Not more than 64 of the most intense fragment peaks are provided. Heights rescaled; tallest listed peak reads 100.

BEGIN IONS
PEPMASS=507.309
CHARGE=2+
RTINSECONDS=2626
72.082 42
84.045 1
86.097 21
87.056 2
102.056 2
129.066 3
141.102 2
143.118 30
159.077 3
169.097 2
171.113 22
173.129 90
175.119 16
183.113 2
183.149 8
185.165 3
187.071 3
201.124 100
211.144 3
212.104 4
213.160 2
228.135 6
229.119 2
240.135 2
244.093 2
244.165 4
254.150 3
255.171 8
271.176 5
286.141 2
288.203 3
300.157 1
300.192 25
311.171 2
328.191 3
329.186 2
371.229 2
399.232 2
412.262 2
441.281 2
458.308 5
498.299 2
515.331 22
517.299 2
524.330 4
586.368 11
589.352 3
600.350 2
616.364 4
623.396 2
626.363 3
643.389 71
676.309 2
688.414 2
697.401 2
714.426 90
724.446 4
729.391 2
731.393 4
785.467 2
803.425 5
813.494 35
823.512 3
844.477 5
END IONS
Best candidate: SLVAGAGGLLR, probability 99%
Elemental formula: C44H80N14O13
Calculated monoisotopic mass: 1012.6029 Da
Intensity explained: 85%
Backbone bonds with an ion: 8 of 10
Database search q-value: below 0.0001
Protein match: Enoyl-CoA hydratase (FRAAL3799, Q0RJ70)
Position in protein: 132-142
Annotation: 72.08 imm. V, 86.10 imm. L/I, 129.07 int. AG, 143.12 int. VA-CO, 171.11 int. VA, 173.13 a2, 175.12 y1, 183.11 b2-H2O, 185.17 int. LV-CO, 201.12 b2, 213.16 int. LV, 228.14 int. VAG, 271.18 y2-NH3, 288.20 y2, 300.19 b3, 371.23 b4, 441.28 y4-NH3, 458.31 y4, 498.30 precursor-H2O++, 515.33 y5, 586.37 y6, 626.36 y7-NH3, 643.39 y7, 697.40 y8-NH3, 714.43 y8, 813.49 y9
Probable second peptide in the scan: GGPAGDLEVTVHVLR (3+, m/z 507.28): 212.10 b3, 524.33 y4, 623.40 y5, 724.45 y6, 823.51 y7

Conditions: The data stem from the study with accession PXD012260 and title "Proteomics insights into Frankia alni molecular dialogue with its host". Source organism: Frankia alni ACN14a. Recorded for this sample: strain: ACN14a. The proteins had been digested by trypsin. Spectra from Q Exactive.